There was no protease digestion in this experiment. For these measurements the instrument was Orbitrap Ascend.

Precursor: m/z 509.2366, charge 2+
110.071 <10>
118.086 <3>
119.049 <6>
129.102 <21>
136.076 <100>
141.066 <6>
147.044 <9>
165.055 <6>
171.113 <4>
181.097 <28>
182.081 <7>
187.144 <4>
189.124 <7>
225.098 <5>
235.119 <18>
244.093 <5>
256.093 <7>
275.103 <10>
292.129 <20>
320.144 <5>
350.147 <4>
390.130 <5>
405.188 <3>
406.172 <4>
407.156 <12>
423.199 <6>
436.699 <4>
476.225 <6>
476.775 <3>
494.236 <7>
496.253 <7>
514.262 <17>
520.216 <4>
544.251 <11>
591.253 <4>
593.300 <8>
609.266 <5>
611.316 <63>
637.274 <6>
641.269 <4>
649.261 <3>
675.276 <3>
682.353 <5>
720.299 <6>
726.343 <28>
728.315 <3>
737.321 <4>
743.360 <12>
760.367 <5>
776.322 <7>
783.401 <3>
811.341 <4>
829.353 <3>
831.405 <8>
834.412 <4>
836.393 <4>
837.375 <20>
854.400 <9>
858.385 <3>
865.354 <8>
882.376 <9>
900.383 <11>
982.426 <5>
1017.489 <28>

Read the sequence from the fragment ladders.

Charge 2+ and m/z 509.2366 put the neutral mass of the precursor at 1016.459 Da.

y ions: C-terminus first, starting mass water plus a proton (19.018):
y1 118.086: +99.068 = V
y2 189.124: +71.038 = A
y? 514.262: +325.138 = an unresolved gap
y? 611.316: +97.054 = P
y? 726.343: +115.027 = D
y? 854.400: +128.057 = Q
Remainder from the last y ion to MH+: 163.07 = Y

b-ion ladder, read starting at the N-terminus, from a single proton (1.007):
b2 292.129: +291.122 = a gap (could be Q + Y, in either order)
b3 407.156: +115.027 = D
b5 641.269: +234.113 = a gap (could be A + Y, or F + S, or H + P, in either order)
b7 829.353: +188.084 = a gap (could be S + T, in either order)
b8 900.383: +71.030 = A
Taking water and the last b ion from MH+ leaves 99.07 = V

b 641.269 plus y 514.262 differs from the neutral mass plus two protons by 137.06 = H

These singly charged ions give only part of the sequence: YQDPH[188.084 Da]AV.

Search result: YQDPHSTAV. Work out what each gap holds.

188.084: ST, 188.080 by calculation
Peptide mass: 1016.456 Da (calculated).

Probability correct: 99%
Peak assignments:
Imm-H 110.071
y1 118.086
Imm-Y 136.076
y2-H2O 171.113
y2 189.124
internal HS 225.098
internal PH 235.119
internal QD 244.093
b2-NH3 275.103
b2 292.129
internal DPH 350.147
b3-NH3 390.130
b7-H2O++ 406.172
b3 407.156
internal PHST 423.199
internal PHSTA 494.236
y5-H2O 496.253
y5 514.262
y6-H2O 593.300
y6 611.316
b5 641.269
y7 726.343
b7-H2O 811.341
b7 829.353
y8-H2O 836.393
y8-NH3 837.375
y8 854.400
b8-H2O 882.376
b8 900.383